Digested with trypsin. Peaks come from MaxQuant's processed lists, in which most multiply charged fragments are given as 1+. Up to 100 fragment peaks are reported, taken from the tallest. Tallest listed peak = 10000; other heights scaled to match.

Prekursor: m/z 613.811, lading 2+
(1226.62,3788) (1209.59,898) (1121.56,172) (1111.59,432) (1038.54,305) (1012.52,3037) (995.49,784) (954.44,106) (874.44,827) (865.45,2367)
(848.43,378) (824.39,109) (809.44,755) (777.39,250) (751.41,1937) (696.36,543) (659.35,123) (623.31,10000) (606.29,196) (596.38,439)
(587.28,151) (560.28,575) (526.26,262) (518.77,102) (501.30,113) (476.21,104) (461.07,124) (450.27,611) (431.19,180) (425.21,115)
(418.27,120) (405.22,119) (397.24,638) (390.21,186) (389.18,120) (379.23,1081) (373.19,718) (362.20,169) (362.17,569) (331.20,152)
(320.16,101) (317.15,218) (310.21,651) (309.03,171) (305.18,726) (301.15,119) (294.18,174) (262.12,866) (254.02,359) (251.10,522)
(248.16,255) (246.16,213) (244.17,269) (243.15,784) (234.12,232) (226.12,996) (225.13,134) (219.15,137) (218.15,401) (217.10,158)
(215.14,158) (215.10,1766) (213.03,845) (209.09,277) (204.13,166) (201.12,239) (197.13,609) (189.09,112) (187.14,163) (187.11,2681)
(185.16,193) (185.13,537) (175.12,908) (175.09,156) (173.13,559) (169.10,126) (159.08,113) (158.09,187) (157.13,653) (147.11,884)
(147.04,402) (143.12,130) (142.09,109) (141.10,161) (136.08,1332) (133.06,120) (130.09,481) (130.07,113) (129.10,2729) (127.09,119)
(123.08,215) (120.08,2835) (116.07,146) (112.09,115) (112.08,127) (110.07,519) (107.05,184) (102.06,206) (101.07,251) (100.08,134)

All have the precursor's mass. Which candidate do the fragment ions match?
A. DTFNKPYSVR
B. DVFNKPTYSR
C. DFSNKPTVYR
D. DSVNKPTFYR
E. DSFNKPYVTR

Chosen: B (DVFNKPTYSR). Matched b and y ions per candidate: 3 for A, 11 for B, 2 for C, 2 for D and 2 for E.

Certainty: 99%
Explained peaks:
ion	m/z
y1	175.12
y3	425.21
y4	526.26
y5	623.31
y6	751.41
y7	865.45
y8	1012.52
y9	1111.59
b2	215.10
b3	362.17
b4	476.21
y1-NH3	158.09
y5-NH3	606.29
y7-NH3	848.43
y8-NH3	995.49
b5-NH3	587.28
a2	187.11
precursor	1226.62
FN-CO internal	234.12
NK internal	243.15
YS internal	251.10
FN internal	262.12
FNK internal	390.21
immonium R-NH3	112.09
immonium F	120.08
immonium Y	136.08